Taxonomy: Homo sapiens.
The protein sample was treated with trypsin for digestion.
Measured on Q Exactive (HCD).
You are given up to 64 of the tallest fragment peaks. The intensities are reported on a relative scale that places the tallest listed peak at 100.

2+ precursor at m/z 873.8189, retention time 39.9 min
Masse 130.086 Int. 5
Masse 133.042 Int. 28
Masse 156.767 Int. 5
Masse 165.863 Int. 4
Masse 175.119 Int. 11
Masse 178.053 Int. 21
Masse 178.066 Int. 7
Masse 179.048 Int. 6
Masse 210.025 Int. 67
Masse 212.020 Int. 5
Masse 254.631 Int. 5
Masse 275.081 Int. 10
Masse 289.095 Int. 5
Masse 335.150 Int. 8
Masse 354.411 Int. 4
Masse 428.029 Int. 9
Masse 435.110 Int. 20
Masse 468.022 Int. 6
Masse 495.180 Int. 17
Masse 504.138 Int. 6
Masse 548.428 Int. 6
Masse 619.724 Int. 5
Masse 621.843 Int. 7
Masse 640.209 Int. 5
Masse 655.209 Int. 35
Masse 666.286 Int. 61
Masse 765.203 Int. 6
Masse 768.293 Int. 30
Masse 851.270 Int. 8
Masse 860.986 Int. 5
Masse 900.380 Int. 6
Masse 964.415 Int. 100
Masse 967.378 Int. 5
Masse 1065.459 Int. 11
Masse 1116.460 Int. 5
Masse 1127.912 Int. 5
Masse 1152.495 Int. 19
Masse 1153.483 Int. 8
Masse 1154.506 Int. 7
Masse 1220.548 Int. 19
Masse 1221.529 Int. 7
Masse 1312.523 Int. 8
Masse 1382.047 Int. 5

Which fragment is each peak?
175.119 y1+; 335.150 y2+; 495.180 y3+; 655.209 y4+; 768.293 y5+; 964.415 y7+; 1065.459 y8+; 1152.495 y9+; 1312.523 y10+; 275.081 b3+; 435.110 b4+; 765.203 b7-H2O+; 133.042 a1+

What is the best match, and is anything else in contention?
C[+57.0215]GGC[+57.0215]C[+57.0215]STPVIC[+57.0215]C[+57.0215]C[+57.0215]R
Certainty: firm, 99%

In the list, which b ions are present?
b3 and b4.